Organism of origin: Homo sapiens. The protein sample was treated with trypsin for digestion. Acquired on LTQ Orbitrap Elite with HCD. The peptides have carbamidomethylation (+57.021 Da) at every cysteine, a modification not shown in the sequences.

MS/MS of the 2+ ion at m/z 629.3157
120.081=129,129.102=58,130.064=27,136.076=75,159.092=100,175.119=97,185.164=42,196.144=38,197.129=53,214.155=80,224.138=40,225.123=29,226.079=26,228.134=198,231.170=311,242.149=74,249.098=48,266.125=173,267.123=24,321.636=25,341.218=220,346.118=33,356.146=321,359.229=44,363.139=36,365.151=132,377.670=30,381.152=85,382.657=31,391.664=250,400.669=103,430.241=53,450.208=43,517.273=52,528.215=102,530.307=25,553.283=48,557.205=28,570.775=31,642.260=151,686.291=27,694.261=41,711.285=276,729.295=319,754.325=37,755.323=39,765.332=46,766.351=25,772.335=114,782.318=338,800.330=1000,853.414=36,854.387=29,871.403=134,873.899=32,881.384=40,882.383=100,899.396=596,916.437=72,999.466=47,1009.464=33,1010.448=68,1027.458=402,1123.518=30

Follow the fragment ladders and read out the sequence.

The precursor is at m/z 629.3157, its charge is 2+, and its neutral mass is 1256.617 Da.

b ions, from the N-terminus, starting at a proton (1.007):
b2 266.125: +265.118 = possibly H + Q
b3 381.152: +115.027 = D
b4 528.215: +147.063 = F
b5 642.260: +114.045 = N
b6 729.295: +87.035 = S
b7 800.330: +71.035 = A
b8 899.396: +99.066 = V
b9 1027.458: +128.062 = Q
Last b ion to MH+ minus water: 212.16 = possibly L/I + V

What the steps support is {265.118}DFNSAVQ{212.16}; they leave the rest open.

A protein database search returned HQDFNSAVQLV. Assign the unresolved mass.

HQ weighs 265.117, for the gap of 265.118.
LV weighs 212.152, for the gap of 212.16.
Its calculated mass is 1256.615 Da, and the precursor gives 1256.617.

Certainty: 99%
Annotated peaks:
ion	m/z
immonium F	120.081
int QL-CO	214.155
int VQ	228.134
y2	231.170
int QL	242.149
b2-NH3	249.098
b2	266.125
b5 2+	321.636
y3-H2O	341.218
b6-H2O 2+	356.146
y3	359.229
b3-H2O	363.139
b6 2+	365.151
b3	381.152
b7-H2O 2+	391.664
b7 2+	400.669
b8 2+	450.208
b4	528.215
b10 2+	570.775
b5	642.260
b6-H2O	711.285
b6	729.295
a7	772.335
b7-H2O	782.318
b7	800.330
a8	871.403
b8-H2O	881.384
b8-NH3	882.383
b8	899.396
a9	999.466
b9	1027.458
b10-NH3	1123.518